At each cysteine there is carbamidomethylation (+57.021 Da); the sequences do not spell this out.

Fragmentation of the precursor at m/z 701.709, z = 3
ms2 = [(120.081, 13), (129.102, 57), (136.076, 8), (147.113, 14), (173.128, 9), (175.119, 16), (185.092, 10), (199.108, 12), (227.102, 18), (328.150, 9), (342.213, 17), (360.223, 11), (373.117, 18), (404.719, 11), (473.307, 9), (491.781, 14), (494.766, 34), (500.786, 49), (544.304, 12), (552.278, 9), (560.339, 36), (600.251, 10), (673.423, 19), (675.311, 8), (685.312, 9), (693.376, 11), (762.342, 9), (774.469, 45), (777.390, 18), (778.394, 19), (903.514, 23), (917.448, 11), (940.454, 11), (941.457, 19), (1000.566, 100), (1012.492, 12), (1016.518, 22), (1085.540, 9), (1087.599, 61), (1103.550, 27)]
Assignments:
147.113,y1 +K
360.223,y3 +NV
473.307,y4 +L
560.339,y5 +S
673.423,y6 +I
774.469,y7 +T
903.514,y8 +E
1000.566,y9 +P
500.786,y9²⁺
1087.599,y10 +S
544.304,y10²⁺
342.213,b3 +KNV
917.448,b8
1016.518,b9 +V
1103.550,b10 +S
552.278,b10²⁺
129.102,y1-H2O
491.781,y9-H2O²⁺
1085.540,b10-H2O
185.092,int(SP)
199.108,int(PE-CO)
227.102,int(PE)
328.150,int(PET)
ID: KNVKEGCTVSPETISLNVK
Posterior probability: 0.99
Elemental formula: C89H155N25O31S | Calculated mass: 2102.1042 Da | Share of listed intensity explained: 72% | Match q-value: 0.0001 | Source protein: Dynamin-like GTPase OPA1, mitochondrial (OPA1, O60313) | Position in protein: 369-387 | Order not shown by the fragments: K1-V3, K4-T8, N17-V18

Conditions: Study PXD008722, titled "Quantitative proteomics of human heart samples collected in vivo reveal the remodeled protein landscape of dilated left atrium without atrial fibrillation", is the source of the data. Biological source: Homo sapiens. Recorded for this sample: material: right atrium biopsy; clinical group: mitral valve regurgitation; fraction: 2. The sample was digested using trypsin. Mass spectrometer: Q Exactive. Fragmentation method: HCD.